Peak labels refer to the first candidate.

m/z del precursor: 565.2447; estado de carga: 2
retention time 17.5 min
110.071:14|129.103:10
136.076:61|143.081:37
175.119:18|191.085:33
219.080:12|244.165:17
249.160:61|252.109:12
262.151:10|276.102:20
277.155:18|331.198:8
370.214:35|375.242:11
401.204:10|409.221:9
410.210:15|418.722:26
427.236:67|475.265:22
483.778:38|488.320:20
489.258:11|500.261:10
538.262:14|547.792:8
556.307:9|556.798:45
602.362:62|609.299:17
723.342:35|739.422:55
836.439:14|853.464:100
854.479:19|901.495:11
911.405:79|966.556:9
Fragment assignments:
mz,ion
175.119,y1
409.221,y3
538.262,y4
609.299,y5
723.342,y6
911.405,y8
219.080,b2
276.102,b3
191.085,a2
136.076,Y immonium
Suggested sequence: SMGMNAEAYR 99%
Formula: C45H72N14O16S2
Calculated monoisotopic mass: 1128.4692 Da
Precursor mass error: +5.0 ppm
Matched intensity: 28%
Backbone bonds with an ion: 7 of 9
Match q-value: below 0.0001
From protein: Asparagine--tRNA ligase (asnS, B2UPZ1)
Location: 399-408
Measured neutral mass: 1128.475 Da
Looks chimeric with: YLNHNLLSR/2 at m/z 565.31, with y2 262.151, b2 277.155, y4 488.320, y5 602.362, y6 739.422, y7 853.464

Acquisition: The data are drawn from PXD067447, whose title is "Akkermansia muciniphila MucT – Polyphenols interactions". The material is from Akkermansia muciniphila ATCC BAA-835. Proteins were subjected to digestion with trypsin. Acquired on Orbitrap Exploris 480 with HCD.